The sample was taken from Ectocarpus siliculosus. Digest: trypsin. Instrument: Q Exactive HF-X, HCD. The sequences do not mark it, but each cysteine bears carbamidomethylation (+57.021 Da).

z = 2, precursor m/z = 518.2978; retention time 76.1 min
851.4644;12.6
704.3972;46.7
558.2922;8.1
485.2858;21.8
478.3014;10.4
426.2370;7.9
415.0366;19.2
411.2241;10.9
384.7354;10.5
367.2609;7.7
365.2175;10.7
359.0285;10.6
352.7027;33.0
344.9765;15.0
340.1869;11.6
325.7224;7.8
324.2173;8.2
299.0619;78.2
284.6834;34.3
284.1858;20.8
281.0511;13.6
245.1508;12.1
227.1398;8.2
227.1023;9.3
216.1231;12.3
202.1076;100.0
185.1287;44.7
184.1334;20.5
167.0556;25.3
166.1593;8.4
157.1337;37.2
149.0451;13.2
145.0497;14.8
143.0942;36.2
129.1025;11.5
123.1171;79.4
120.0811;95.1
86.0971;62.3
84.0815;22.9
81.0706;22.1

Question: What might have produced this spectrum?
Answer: LAFPELAFK
How sure: high

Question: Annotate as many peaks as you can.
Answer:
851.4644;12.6 y7+
704.3972;46.7 y6+
558.2922;8.1 b5+
485.2858;21.8 ?
478.3014;10.4 y4+
426.2370;7.9 y7++
415.0366;19.2 ?
411.2241;10.9 internal PELA
384.7354;10.5 ?
367.2609;7.7 ?
365.2175;10.7 y3+
359.0285;10.6 ?
352.7027;33.0 y6++
344.9765;15.0 ?
340.1869;11.6 internal PEL
325.7224;7.8 ?
324.2173;8.2 ?
299.0619;78.2 ?
284.6834;34.3 ?
284.1858;20.8 ?
281.0511;13.6 ?
245.1508;12.1 ?
227.1398;8.2 ?
227.1023;9.3 ?
216.1231;12.3 ?
202.1076;100.0 ?
185.1287;44.7 b2+
184.1334;20.5 ?
167.0556;25.3 ?
166.1593;8.4 ?
157.1337;37.2 a2+
149.0451;13.2 ?
145.0497;14.8 ?
143.0942;36.2 ?
129.1025;11.5 y1-H2O+
123.1171;79.4 ?
120.0811;95.1 immonium F
86.0971;62.3 immonium L/I
84.0815;22.9 immonium K-NH3
81.0706;22.1 ?

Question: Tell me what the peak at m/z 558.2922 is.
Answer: The peak at m/z 558.2922 belongs to b5+, i.e. the first 5 residues (LAFPE), charge 1+.